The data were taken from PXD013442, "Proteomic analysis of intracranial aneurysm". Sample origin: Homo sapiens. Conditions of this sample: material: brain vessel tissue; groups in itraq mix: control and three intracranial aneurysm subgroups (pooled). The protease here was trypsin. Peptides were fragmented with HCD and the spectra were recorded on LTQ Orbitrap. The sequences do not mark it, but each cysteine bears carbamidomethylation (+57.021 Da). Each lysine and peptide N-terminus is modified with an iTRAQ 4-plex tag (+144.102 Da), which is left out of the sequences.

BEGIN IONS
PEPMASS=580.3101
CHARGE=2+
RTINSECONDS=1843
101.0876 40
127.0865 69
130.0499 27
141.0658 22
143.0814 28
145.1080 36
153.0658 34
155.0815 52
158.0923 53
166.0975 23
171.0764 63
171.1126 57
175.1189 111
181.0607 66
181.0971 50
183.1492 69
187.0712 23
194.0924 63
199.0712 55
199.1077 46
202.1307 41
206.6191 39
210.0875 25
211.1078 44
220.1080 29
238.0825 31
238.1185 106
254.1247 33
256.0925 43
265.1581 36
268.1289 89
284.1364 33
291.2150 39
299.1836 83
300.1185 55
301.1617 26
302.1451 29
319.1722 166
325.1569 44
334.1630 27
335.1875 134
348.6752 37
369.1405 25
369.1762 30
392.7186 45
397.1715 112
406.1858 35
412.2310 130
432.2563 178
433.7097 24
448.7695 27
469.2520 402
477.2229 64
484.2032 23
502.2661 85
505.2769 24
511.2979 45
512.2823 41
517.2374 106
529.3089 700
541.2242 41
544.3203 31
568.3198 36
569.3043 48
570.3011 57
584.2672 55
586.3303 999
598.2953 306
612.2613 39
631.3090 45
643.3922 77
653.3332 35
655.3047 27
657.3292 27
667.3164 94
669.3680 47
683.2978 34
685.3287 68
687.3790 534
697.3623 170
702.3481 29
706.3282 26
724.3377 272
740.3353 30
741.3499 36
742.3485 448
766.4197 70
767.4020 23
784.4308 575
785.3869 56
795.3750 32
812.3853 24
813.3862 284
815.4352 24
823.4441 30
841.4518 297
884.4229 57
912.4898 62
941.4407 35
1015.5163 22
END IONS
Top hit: AEGDVAALNR
Confidence: 0.55
Other contenders: PPTAGTRCR (0.15)
The evidence is split between these peptides.
Observed mass: 1158.606 Da
What each peak is (first sequence):
| m/z | ion |
|---|---|
| 175.1189 | y1 +R |
| 544.3203 | y5 |
| 643.3922 | y6 +V |
| 815.4352 | y8 +GD |
| 517.2374 | b4 |
| 158.0923 | y1-NH3 |
| 598.2953 | b5-H2O |
| 145.1080 | tag ion |